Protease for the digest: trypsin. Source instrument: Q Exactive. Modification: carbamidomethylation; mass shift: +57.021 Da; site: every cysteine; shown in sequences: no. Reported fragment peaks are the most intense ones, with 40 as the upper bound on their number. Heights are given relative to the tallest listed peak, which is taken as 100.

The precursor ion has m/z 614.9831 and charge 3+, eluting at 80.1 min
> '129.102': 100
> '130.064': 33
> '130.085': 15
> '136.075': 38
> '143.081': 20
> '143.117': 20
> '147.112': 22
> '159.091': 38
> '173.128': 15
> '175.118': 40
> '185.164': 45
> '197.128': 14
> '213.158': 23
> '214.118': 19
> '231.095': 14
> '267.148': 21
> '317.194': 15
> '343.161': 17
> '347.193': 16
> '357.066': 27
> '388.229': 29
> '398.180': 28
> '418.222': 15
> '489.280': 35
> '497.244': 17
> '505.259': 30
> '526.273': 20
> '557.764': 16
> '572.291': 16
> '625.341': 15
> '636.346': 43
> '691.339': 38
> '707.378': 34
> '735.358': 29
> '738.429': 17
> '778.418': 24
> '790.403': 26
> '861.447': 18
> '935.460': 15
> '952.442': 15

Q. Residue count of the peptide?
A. 17 amino acid residues.

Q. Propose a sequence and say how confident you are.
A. FKMESVTELAAFTAAAR
Certainty: very strong

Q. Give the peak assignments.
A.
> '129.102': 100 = ?
> '130.064': 33 = ?
> '130.085': 15 = ?
> '136.075': 38 = ?
> '143.081': 20 = ?
> '143.117': 20 = ?
> '147.112': 22 = ?
> '159.091': 38 = ?
> '173.128': 15 = ?
> '175.118': 40 = y(1)
> '185.164': 45 = ?
> '197.128': 14 = ?
> '213.158': 23 = ?
> '214.118': 19 = internal AAA
> '231.095': 14 = ?
> '267.148': 21 = ?
> '317.194': 15 = y(3)
> '343.161': 17 = ?
> '347.193': 16 = ?
> '357.066': 27 = ?
> '388.229': 29 = y(4)
> '398.180': 28 = ?
> '418.222': 15 = ?
> '489.280': 35 = y(5)
> '497.244': 17 = ?
> '505.259': 30 = ?
> '526.273': 20 = ?
> '557.764': 16 = ?
> '572.291': 16 = ?
> '625.341': 15 = ?
> '636.346': 43 = y(6)
> '691.339': 38 = ?
> '707.378': 34 = y(7)
> '735.358': 29 = ?
> '738.429': 17 = ?
> '778.418': 24 = y(8)
> '790.403': 26 = b(15)-H2O²⁺
> '861.447': 18 = ?
> '935.460': 15 = ?
> '952.442': 15 = b(8)
Apparently also in the isolation window: VLKPGGWVAAAVWSAAEK [z=3] - 147.112 y(1), 213.158 b(2), 347.193 y(3), 505.259 y(5), 691.339 y(6), 738.429 b(7), 861.447 y(8)